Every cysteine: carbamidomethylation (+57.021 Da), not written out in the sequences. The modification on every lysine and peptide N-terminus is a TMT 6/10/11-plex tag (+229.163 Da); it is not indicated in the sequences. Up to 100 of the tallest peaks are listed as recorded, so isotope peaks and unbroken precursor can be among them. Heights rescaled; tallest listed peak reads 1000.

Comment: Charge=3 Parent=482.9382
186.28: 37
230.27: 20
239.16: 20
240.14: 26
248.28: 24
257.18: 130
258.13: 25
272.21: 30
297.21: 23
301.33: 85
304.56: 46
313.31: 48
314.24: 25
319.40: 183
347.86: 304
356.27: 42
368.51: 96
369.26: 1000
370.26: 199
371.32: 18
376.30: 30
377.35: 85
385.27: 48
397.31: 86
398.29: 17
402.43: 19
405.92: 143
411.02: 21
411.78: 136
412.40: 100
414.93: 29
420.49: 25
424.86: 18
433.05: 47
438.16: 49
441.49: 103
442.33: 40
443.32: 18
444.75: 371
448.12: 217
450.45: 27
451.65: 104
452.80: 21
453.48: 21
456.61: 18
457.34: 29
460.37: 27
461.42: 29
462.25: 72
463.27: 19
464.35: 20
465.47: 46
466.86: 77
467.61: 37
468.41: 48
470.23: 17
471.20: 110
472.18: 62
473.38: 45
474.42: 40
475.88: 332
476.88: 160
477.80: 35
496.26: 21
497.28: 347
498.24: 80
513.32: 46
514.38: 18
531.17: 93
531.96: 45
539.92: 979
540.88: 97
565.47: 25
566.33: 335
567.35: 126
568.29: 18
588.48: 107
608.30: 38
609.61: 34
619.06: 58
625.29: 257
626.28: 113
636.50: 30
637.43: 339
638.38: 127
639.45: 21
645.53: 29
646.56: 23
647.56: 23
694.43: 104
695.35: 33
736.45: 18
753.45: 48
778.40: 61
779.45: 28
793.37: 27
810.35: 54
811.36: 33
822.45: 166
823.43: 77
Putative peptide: APPAAGQQQPPR
Reliability: very strong, 99%
Mods: only the fixed ones; Formula: C60[13C]4H104N19[15N]O18; Share of listed intensity explained: 59%; Bond coverage: 8 of 11; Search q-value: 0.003; Protein's organism: Homo sapiens; Specificity: one end was not made by the enzyme; Stretches of unproven order: P2-A4, P11-R12
Peak assignments: 272.21 y2; 369.26 y3; 497.28 y4; 625.29 y5; 753.45 y6; 377.35 y6^2; 810.35 y7; 405.92 y7^2; 441.49 y8^2; 301.33 b1; 566.33 b4; 637.43 b5; 694.43 b6; 347.86 b6^2; 822.45 b7; 411.78 b7^2; 475.88 b8^2; 539.92 b9^2; 588.48 b10^2; 498.24 y4 isotope; 567.35 b4 isotope; 626.28 y5 isotope; 638.38 b5 isotope; 695.35 b6 isotope; 811.36 y7 isotope; 823.43 b7 isotope

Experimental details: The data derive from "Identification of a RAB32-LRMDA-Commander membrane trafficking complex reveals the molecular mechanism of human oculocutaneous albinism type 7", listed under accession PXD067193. The biological source of the sample is Homo sapiens. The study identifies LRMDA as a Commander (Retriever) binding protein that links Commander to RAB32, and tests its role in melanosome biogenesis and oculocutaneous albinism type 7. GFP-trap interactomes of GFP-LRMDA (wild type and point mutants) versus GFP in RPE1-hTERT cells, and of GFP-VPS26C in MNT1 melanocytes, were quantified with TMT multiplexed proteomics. Sample details: material: GFP-trap pulldown from cultured cells; treatment: GFP-trap pull-down; method: TMT 10plex, high-pH fractionated, SPS-MS3, Proteome Discoverer result file. The peptides result from digestion with trypsin. Peptide fragmentation: CID. Expect fragment mass errors of up to 0.5 m/z.